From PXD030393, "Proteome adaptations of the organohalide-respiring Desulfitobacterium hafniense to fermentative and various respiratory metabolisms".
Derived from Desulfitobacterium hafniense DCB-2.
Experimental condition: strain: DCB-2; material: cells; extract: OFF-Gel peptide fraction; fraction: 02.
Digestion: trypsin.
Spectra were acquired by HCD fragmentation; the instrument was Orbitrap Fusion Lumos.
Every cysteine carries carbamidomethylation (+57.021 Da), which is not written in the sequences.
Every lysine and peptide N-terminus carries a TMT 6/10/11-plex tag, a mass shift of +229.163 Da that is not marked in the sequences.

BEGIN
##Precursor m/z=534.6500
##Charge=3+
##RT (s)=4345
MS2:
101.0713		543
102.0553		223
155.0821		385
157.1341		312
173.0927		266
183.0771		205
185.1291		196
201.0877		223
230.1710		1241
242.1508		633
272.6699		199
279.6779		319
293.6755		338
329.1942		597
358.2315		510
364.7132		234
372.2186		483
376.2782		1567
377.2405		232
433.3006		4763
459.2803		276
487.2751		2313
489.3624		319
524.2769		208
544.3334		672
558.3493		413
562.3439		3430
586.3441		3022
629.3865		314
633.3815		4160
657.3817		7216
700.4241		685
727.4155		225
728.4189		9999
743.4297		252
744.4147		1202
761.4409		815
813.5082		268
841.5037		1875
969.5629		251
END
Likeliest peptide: QEVAALQAEGK
Reliability: almost certain
PTMs: only the fixed ones; Chemical formula: C64[13C]8H122N16[15N]2O22; Calculated mass: 1600.9190 Da; From protein: Bifunctional protein FolD 1 (folD1, Q24ZZ6); Residues: 20-30; Observed mass: 1600.928 Da; Order not fixed by the main ion series: none
Fragment annotation: 376.2782 -> y1, 433.3006 -> y2, 562.3439 -> y3, 633.3815 -> y4, 761.4409 -> y5, 358.2315 -> b1, 487.2751 -> b2, 586.3441 -> b3, 657.3817 -> b4, 728.4189 -> b5, 841.5037 -> b6, 969.5629 -> b7, 544.3334 -> y3-H2O, 272.6699 -> y3-H2O^2, 743.4297 -> y5-H2O, 744.4147 -> y5-NH3, 372.2186 -> y5-H2O^2, 459.2803 -> a2, 558.3493 -> a3, 629.3865 -> a4, 700.4241 -> a5, 813.5082 -> a6, 157.1341 -> internal AL-CO, 173.0927 -> internal AE-CO, 183.0771 -> internal AE-H2O, 185.1291 -> internal AL, 201.0877 -> internal AE, 242.1508 -> internal LQ, 101.0713 -> imm. Q, 102.0553 -> imm. E, 230.1710 -> intact tag